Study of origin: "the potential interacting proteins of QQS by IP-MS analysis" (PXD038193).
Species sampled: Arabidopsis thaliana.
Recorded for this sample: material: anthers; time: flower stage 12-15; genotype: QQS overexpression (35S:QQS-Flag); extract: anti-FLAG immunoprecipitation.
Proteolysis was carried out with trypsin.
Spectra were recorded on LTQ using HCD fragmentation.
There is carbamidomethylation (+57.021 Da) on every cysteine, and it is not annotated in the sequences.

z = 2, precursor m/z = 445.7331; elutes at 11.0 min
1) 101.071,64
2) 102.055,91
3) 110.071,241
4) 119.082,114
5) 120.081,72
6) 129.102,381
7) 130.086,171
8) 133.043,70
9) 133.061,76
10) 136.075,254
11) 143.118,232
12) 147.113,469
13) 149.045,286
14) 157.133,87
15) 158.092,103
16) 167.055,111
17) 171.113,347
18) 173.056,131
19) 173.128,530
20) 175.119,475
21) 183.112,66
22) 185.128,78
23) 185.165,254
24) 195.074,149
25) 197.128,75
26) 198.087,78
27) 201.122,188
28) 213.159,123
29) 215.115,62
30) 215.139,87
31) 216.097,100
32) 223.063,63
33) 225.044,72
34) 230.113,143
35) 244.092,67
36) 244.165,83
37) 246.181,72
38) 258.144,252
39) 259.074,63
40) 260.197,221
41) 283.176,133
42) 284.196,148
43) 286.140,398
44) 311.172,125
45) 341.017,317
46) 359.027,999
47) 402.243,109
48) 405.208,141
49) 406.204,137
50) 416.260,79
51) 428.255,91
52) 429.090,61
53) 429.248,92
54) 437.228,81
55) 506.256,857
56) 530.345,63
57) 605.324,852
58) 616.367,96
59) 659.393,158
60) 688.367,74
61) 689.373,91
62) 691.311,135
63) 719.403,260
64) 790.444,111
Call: DGLVTTER [almost certain]
Calculated monoisotopic mass: 889.4505 Da; Precursor error: +1.3 ppm; Matched intensity: 27%; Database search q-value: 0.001; Observed mass: 889.452 Da; Residues whose order the peaks leave open: D1-G2, T6-E7
Peak labels:
102.055: Imm-E
158.092: y1-NH3
173.056: b2
175.119: y1
258.144: a3
286.140: b3
405.208: y3
506.256: y4
605.324: y5